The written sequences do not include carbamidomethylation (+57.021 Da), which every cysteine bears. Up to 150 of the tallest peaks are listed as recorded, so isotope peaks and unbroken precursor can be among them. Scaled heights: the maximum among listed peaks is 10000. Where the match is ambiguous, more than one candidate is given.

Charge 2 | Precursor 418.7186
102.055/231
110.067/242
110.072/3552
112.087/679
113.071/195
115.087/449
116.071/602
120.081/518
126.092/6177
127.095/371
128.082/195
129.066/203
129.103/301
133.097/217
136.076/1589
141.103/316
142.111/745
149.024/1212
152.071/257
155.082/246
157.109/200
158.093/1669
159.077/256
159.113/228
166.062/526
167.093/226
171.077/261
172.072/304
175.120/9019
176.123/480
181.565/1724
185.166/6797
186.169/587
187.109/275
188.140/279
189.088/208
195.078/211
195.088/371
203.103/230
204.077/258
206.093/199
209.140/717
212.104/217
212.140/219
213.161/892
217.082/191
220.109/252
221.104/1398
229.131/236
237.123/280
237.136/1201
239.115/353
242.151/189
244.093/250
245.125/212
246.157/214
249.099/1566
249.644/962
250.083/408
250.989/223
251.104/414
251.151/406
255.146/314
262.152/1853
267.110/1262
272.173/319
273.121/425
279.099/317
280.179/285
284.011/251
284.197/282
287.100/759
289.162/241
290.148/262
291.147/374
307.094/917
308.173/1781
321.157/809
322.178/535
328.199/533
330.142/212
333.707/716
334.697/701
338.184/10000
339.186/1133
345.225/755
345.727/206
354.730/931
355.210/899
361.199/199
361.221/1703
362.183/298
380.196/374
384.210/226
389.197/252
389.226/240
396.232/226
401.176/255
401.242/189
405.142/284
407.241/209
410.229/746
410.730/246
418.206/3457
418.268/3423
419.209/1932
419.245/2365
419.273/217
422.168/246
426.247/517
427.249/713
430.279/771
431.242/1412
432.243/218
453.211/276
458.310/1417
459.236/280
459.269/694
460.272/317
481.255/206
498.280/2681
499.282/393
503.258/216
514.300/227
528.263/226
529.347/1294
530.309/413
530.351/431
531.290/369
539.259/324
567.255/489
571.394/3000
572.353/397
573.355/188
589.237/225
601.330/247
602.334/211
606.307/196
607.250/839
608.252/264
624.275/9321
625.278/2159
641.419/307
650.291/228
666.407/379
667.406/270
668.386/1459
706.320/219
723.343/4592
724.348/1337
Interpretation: IVGNDYR - firm
Modifications: none
Formula: C36H57N11O12
Monoisotopic mass: 835.4188 Da
Precursor mass error: +4.6 ppm
Cleavages seen: 6 of 6
Protein match: Urea amidolyase (DUR1,2, P32528)
Residues: 1122-1128
Stretches of unproven order: none
Matched peaks:
112.087,imm(R-17)
136.076,imm(Y)
157.109,y1-18
158.093,y1-17
172.072,internal GN
175.120,y1
176.123,y1 iso1
185.166,a2
186.169,a2 iso1
213.161,b2
251.104,internal DY-28
279.099,internal DY
287.100,internal GND
321.157,y2-17
338.184,y2
339.186,y2 iso1
453.211,y3
567.255,y4
607.250,y5-17
608.252,y5-17 iso1
624.275,y5
625.278,y5 iso1
706.320,y6-17
723.343,y6
724.348,y6 iso1

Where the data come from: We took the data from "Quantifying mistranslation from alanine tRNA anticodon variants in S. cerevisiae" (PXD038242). The sample is from Saccharomyces cerevisiae. Conditions of this sample: material: cells; medium: medium lacking leucine and uracil. Protein digestion was performed with trypsin. Mass spectrometer Orbitrap Eclipse, fragmentation HCD.